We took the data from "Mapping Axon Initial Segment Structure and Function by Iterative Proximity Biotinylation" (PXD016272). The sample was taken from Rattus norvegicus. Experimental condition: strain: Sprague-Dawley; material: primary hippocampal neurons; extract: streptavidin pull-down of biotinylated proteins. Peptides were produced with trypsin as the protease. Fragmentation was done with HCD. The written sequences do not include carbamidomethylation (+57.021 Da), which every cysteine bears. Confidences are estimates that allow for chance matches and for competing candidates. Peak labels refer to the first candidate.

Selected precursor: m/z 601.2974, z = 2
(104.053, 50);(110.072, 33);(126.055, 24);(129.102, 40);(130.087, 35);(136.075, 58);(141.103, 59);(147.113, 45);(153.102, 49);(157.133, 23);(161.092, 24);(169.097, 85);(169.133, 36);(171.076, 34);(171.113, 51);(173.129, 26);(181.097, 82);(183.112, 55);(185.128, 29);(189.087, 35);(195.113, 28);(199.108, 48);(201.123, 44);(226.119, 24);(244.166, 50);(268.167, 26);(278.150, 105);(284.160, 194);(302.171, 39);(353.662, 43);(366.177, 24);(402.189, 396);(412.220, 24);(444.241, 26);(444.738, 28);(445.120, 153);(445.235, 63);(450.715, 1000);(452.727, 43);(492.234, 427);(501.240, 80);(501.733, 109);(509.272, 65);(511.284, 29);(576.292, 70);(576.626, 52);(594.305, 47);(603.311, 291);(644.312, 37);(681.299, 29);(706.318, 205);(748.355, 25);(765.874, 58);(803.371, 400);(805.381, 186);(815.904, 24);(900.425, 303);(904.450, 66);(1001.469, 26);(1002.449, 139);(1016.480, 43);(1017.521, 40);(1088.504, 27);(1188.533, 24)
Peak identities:
y6+: 706.318
y6++: 353.662
y7+: 803.371
y7++: 402.189
y8+: 900.425
y8++: 450.715
y9+: 1001.469
y9++: 501.240
y10+: 1088.504
b2+: 201.123
b3+: 302.171
y9-H2O++: 492.234
b2-H2O+: 183.112
b3-H2O+: 284.160
a2+: 173.129
int. ST-CO: 161.092
int. ST-H2O: 171.076
int. TP-CO: 171.113
int. TP-H2O: 181.097
int. ST: 189.087
int. PP: 195.113
int. TP: 199.108
immonium M: 104.053
Plausible peptides:
* LSTPPPDMSTR | 99%
PTMs: none
Molecular formula: C50H84N14O18S
Theoretical neutral mass: 1200.5809 Da
Share of listed intensity explained: 60%
Bonds covered: 5 of 10
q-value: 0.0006
Stretches of unproven order: P6-R11